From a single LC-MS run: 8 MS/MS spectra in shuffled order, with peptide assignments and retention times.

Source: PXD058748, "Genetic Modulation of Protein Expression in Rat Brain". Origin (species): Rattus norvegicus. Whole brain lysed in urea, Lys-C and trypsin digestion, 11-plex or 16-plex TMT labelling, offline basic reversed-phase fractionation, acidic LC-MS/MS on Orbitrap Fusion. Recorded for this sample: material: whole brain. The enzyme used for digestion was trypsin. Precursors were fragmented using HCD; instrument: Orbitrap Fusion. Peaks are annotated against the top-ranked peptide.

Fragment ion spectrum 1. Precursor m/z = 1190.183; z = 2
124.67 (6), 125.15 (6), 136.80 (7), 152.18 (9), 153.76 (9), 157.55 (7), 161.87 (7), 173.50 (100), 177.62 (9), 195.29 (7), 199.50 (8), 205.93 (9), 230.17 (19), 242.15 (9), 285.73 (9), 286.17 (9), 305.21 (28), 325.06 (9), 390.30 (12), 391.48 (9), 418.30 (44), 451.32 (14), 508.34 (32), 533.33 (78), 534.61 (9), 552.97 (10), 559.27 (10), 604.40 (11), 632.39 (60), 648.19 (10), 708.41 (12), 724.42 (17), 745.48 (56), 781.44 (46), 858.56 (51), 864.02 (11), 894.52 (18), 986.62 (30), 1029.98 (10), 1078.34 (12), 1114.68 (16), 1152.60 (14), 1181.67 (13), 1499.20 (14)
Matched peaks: y(1) at 451.32, y(2) at 508.34, y(4) at 724.42, y(5) at 781.44, y(6) at 894.52, y(8) at 1152.60, b(1) at 418.30, b(2) at 533.33, b(3) at 632.39, b(4) at 745.48, b(5) at 858.56, b(6) at 986.62, b(7) at 1114.68, a(1) at 390.30, a(3) at 604.40, parent-NH3(2+) at 1181.67, int. LQ at 242.15, intact tag at 305.21
Top hit: [TMTpro]-IDVLLQQIEELGSEGK[TMTpro]
P(correct): 99%
Recorded at 102.5 min

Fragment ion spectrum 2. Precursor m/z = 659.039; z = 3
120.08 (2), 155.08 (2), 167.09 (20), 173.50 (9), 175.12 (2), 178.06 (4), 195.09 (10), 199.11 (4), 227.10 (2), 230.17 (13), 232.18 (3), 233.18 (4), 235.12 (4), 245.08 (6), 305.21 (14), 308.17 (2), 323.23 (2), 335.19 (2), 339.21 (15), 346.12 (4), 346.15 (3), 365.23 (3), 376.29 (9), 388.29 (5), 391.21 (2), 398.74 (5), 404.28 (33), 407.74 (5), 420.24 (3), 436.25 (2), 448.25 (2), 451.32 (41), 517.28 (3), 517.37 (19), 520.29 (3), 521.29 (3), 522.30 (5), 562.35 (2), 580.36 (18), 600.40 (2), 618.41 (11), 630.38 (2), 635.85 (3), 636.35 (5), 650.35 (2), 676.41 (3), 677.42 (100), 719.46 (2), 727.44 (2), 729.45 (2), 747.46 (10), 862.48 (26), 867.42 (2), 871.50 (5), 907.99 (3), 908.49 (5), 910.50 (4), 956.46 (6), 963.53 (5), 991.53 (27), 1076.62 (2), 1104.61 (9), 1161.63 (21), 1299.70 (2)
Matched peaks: y(1) at 451.32, y(2) at 580.36, y(3) at 677.42, y(3)(2+) at 339.21, y(4)(2+) at 407.74, y(5) at 871.50, y(5)(2+) at 436.25, b(1) at 404.28, b(2) at 517.37, b(3) at 618.41, b(4) at 747.46, b(5) at 862.48, b(6) at 991.53, b(7) at 1104.61, b(8) at 1161.63, y(2)-H2O at 562.35, y(4)-H2O(2+) at 398.74, b(3)-H2O at 600.40, b(4)-H2O at 729.45, a(1) at 376.29, a(4) at 719.46, a(6) at 963.53, a(7) at 1076.62, int. GH-CO at 167.09, int. GH at 195.09, int. PE-CO at 199.11, int. PE at 227.10, int. HP at 235.12, int. ED at 245.08, int. LGH at 308.17, int. TED at 346.12, intact tag at 305.21
Top hit: [TMTpro]-VLTEDELGHPEK[TMTpro]
P(correct): 99%
Recorded at 48.2 min

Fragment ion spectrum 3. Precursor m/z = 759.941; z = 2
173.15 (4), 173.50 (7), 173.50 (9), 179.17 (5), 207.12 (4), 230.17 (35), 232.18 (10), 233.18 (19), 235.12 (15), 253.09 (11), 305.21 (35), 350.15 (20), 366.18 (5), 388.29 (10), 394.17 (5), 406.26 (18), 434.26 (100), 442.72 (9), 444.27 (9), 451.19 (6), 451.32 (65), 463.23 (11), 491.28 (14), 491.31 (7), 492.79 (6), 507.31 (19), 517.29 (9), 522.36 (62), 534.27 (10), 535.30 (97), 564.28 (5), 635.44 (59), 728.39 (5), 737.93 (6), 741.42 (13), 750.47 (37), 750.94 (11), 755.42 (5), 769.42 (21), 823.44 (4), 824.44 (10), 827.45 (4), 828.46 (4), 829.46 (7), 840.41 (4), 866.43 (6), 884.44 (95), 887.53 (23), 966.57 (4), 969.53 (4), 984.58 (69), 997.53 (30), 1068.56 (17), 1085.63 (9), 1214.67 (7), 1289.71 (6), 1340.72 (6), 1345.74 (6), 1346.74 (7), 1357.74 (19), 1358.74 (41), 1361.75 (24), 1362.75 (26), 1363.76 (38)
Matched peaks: y(1) at 451.32, y(2) at 522.36, y(3) at 635.44, y(4) at 750.47, y(5) at 887.53, y(5)(2+) at 444.27, y(6) at 984.58, y(6)(2+) at 492.79, y(7) at 1085.63, b(1) at 434.26, b(2) at 535.30, b(4) at 769.42, b(5) at 884.44, b(5)(2+) at 442.72, b(6) at 997.53, b(7) at 1068.56, y(6)-H2O at 966.57, b(2)-H2O at 517.29, b(5)-H2O at 866.43, a(1) at 406.26, a(2) at 507.31, a(4) at 741.42, a(6) at 969.53, parent-H2O(2+) at 750.94, int. PH-CO at 207.12, int. PH at 235.12, int. HD at 253.09, int. PHD at 350.15, int. HDI at 366.18, int. TPHD at 451.19, int. PHDI at 463.23, int. PHDIA at 534.27, intact tag at 305.21
Top hit: [TMTpro]-ETPHDIAK[TMTpro]
P(correct): 99%
Recorded at 23.6 min

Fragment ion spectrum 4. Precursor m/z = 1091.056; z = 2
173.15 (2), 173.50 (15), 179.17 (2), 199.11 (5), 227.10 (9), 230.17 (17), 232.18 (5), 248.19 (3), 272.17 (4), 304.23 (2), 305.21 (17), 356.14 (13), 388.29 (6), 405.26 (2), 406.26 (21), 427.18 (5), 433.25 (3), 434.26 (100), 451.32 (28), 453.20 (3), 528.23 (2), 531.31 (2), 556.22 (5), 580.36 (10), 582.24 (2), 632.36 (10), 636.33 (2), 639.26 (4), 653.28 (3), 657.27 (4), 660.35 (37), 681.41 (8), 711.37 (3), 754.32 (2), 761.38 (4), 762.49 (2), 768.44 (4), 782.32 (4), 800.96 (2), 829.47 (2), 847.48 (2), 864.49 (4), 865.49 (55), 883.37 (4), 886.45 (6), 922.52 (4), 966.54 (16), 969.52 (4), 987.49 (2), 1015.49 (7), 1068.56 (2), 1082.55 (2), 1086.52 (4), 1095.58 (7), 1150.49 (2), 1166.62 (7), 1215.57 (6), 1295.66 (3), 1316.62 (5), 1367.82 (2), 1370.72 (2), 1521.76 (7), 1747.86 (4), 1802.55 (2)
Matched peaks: y(1) at 451.32, y(2) at 580.36, y(3) at 681.41, y(4) at 768.44, y(5) at 865.49, y(6) at 966.54, y(7) at 1095.58, y(8) at 1166.62, y(9) at 1295.66, y(11) at 1521.76, y(11)(2+) at 761.38, y(13) at 1747.86, b(1) at 434.26, b(2) at 531.31, b(3) at 660.35, b(5) at 886.45, b(6) at 1015.49, b(7) at 1086.52, b(8) at 1215.57, b(9) at 1316.62, y(5)-H2O at 847.48, a(1) at 406.26, a(3) at 632.36, a(6) at 987.49, parent-NH3(2+) at 1082.55, int. TP at 199.11, int. PE at 227.10, int. EPE at 356.14, int. PEEA at 427.18, int. PEPE at 453.20, int. PEEAE at 556.22, int. PEPEE at 582.24, int. PEPEEA at 653.28, int. PEEAET at 657.27, intact tag at 305.21
Top hit: [TMTpro]-EPEPEEAETPSTEK[TMTpro]
P(correct): 99%
Recorded at 29.5 min

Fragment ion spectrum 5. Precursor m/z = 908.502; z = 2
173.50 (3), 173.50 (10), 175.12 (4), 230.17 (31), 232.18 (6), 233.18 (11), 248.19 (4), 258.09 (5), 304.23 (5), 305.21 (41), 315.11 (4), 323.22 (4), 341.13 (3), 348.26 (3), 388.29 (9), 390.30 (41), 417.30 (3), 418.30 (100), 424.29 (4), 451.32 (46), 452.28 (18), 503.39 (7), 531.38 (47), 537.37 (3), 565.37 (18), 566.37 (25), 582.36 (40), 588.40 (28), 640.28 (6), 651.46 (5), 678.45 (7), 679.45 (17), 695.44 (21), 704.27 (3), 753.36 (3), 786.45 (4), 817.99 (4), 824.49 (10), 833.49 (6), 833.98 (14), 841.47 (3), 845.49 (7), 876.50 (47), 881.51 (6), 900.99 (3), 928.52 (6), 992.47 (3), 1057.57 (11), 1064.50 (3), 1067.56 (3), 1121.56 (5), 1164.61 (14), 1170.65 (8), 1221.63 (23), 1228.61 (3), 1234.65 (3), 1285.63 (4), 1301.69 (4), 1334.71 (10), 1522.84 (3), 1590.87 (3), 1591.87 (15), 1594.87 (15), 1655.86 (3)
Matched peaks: y(1) at 451.32, y(2) at 582.36, y(3) at 695.44, y(4) at 824.49, y(7) at 1228.61, y(8) at 1285.63, b(1) at 418.30, b(2) at 531.38, b(3) at 588.40, b(5) at 845.49, b(7) at 1121.56, b(8) at 1234.65, y(6)-CH4SO at 1067.56, y(7)-CH4SO at 1164.61, y(8)-CH4SO at 1221.63, y(9)-CH4SO at 1334.71, b(6)-CH4SO at 928.52, b(7)-CH4SO at 1057.57, b(8)-CH4SO at 1170.65, b(9)-CH4SO at 1301.69, a(1) at 390.30, a(2) at 503.39, parent-CH4SO(2+) at 876.50, int. PC[Carbamidomethyl] at 258.09, int. GPC[Carbamidomethyl] at 315.11, intact tag at 305.21
Top hit: [TMTpro]-LLGPC[Carbamidomethyl]M[Oxidation]EIMK[TMTpro]
P(correct): 99%
Recorded at 73.7 min

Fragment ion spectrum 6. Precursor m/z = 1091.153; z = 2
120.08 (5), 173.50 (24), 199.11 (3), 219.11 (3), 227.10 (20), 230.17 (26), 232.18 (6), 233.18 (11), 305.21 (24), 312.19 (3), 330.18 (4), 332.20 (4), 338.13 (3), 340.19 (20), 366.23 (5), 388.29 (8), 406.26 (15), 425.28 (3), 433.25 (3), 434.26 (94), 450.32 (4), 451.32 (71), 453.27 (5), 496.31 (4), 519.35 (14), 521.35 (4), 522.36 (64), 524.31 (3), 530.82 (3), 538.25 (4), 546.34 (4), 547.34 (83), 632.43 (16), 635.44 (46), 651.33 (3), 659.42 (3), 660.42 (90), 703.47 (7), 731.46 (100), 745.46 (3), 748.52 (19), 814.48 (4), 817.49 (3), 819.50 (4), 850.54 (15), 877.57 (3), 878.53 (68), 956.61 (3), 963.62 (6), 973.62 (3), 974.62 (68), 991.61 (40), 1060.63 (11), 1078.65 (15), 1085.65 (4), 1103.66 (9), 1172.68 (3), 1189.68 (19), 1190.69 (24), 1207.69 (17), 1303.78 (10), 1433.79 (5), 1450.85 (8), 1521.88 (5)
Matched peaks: y(1) at 451.32, y(2) at 522.36, y(3) at 635.44, y(4) at 748.52, y(5) at 877.57, y(6) at 974.62, y(7) at 1103.66, y(8) at 1190.69, y(9) at 1303.78, y(10) at 1450.85, y(11) at 1521.88, b(1) at 434.26, b(2) at 547.34, b(3) at 660.42, b(4) at 731.46, b(5) at 878.53, b(6) at 991.61, b(7) at 1078.65, b(8) at 1207.69, b(10) at 1433.79, y(6)-H2O at 956.61, y(7)-H2O at 1085.65, y(8)-H2O at 1172.68, b(7)-H2O at 1060.63, b(8)-H2O at 1189.68, a(1) at 406.26, a(2) at 519.35, a(3) at 632.43, a(4) at 703.47, a(5) at 850.54, a(6) at 963.62, int. EP-CO at 199.11, int. AF at 219.11, int. EP at 227.10, int. LAF at 332.20, int. PEI at 340.19, int. PEIL at 453.27, int. PEILA at 524.31, F immonium at 120.08, intact tag at 305.21
Top hit: [TMTpro]-ELLAFLSEPEILAK[TMTpro]
P(correct): 99%
Recorded at 100.0 min

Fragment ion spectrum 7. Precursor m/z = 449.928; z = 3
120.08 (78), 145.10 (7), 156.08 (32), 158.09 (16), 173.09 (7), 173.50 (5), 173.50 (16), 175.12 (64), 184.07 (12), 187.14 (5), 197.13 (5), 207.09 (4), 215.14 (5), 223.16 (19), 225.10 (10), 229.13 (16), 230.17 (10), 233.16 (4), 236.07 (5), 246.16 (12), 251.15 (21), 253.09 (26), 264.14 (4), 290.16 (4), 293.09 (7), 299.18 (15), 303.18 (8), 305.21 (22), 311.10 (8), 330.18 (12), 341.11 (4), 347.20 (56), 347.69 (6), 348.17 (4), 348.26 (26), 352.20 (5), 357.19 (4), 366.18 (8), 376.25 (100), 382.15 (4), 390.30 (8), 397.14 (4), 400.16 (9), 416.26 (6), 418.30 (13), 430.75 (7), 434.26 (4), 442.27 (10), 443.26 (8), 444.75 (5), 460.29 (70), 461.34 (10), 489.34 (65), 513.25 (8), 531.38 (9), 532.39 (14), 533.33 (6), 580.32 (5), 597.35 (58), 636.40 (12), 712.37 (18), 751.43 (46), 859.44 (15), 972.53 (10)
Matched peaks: y(1) at 175.12, y(2) at 246.16, y(3) at 347.20, y(4) at 460.29, y(5) at 597.35, y(5)(2+) at 299.18, y(6) at 712.37, y(7) at 859.44, y(8) at 972.53, b(1) at 376.25, b(2) at 489.34, b(3) at 636.40, b(4) at 751.43, b(5)(2+) at 444.75, y(1)-NH3 at 158.09, y(2)-NH3 at 229.13, y(3)-NH3 at 330.18, y(4)-H2O at 442.27, y(4)-NH3 at 443.26, y(5)-NH3 at 580.32, y(6)-H2O(2+) at 347.69, a(1) at 348.26, a(2) at 461.34, int. TA-CO at 145.10, int. TA at 173.09, int. LT-CO at 187.14, int. LT-H2O at 197.13, int. LT at 215.14, int. HL-CO at 223.16, int. DH-CO at 225.10, int. HL at 251.15, int. DH at 253.09, int. HLT at 352.20, int. DHL at 366.18, int. FDH at 400.16, int. LFDH at 513.25, F immonium at 120.08, intact tag at 305.21
Top hit: [TMTpro]-ALFDHLTAR
P(correct): 99%
Recorded at 55.2 min

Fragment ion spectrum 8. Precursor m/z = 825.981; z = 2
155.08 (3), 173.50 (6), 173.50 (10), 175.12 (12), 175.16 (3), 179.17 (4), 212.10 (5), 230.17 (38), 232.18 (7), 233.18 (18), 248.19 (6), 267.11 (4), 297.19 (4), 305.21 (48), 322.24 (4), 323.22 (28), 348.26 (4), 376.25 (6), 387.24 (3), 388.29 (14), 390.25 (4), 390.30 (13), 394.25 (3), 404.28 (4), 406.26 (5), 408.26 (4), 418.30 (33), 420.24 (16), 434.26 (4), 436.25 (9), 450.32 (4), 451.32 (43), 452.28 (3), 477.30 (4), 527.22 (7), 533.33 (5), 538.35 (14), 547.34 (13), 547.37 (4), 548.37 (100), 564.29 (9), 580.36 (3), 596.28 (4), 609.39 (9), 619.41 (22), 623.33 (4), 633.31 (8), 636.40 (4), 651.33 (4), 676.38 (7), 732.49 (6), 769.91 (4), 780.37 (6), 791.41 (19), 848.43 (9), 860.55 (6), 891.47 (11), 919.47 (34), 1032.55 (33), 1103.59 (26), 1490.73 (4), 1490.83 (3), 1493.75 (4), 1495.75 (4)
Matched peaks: y(1) at 451.32, y(2) at 548.37, y(3) at 619.41, y(4) at 732.49, y(6) at 860.55, b(1) at 418.30, b(2) at 547.34, b(3) at 676.38, b(4) at 791.41, b(5) at 848.43, b(6) at 919.47, b(7) at 1032.55, b(8) at 1103.59, a(1) at 390.30, a(6) at 891.47, intact tag at 305.21
Top hit: [TMTpro]-LEEDGALAPK[TMTpro]
P(correct): 99%
Recorded at 49.1 min